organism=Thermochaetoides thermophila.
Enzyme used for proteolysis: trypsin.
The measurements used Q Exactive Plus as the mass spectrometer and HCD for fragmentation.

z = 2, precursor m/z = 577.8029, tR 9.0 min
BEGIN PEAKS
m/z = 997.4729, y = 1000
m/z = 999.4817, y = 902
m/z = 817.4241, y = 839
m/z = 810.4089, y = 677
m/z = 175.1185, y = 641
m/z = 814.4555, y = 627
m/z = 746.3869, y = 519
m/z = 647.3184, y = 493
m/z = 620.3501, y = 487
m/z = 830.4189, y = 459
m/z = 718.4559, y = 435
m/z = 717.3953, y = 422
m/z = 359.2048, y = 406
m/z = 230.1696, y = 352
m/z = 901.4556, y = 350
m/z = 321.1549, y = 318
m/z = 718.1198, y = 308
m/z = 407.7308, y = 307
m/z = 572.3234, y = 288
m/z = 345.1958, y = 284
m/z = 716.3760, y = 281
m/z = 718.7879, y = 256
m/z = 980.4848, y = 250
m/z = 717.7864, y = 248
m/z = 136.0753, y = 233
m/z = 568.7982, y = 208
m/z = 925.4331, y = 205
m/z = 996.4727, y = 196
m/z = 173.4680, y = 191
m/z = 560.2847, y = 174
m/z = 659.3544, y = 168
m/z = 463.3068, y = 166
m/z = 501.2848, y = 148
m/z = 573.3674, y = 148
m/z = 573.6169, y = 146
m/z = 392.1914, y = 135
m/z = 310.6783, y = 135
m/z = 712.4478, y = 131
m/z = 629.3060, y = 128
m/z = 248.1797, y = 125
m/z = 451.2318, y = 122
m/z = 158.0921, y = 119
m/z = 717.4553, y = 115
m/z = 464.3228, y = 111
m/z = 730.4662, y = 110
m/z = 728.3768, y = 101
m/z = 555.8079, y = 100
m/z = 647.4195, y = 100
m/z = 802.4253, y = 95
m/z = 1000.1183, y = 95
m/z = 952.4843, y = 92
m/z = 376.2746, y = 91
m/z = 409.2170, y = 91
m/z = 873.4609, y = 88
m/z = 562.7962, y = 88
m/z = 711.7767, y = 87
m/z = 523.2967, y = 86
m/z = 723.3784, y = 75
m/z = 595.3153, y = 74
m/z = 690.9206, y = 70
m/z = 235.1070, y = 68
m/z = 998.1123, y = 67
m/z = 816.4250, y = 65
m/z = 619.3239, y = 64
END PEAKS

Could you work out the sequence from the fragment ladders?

Precursor m/z 577.8029, charge 2+, neutral mass 1153.591 Da.

y ladder, read from the C-terminal end, beginning with water plus a proton (19.018):
y1 175.1185: +156.1007 = R
y3 409.2170: +234.0985 = a gap that could be A + Y, or F + S, or H + P
y ion 595.3153: +186.0983 = a gap that could be W, or S + V
y ion 723.3784: +128.0631 = Q
y ion 810.4089: +87.0305 = S
From the last y ion up to MH+: 344.19 = D with the terminal +229.16

b-ion series, N-terminus onward, starting at 1.007 (a proton):
b1 345.1958: +344.1885 = D with the terminal +229.16
b3 560.2847: +215.0889 = a gap that could be N + T, or Q + S
b4 647.3184: +87.0337 = S
b5 746.3869: +99.0685 = V
b6 817.4241: +71.0372 = A
b7 980.4848: +163.0607 = Y
Delta mass, final b ion to full peptide (MH+ minus water): 156.10 = R

Match = [TMT6plex]-DSQSVAYR, mass (calc.) = 1153.593 Da.

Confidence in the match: secure, 99%
Labelled peaks:
136.0753,imm Y
158.0921,y1-NH3
175.1185,y1
230.1696,tag ion
321.1549,y2-NH3
345.1958,b1
392.1914,y3-NH3
409.2170,y3
560.2847,b3
568.7982,precursor-H2O++
595.3153,y5
619.3239,a4
629.3060,b4-H2O
647.3184,b4
723.3784,y6
728.3768,b5-H2O
746.3869,b5
810.4089,y7
817.4241,b6
980.4848,b7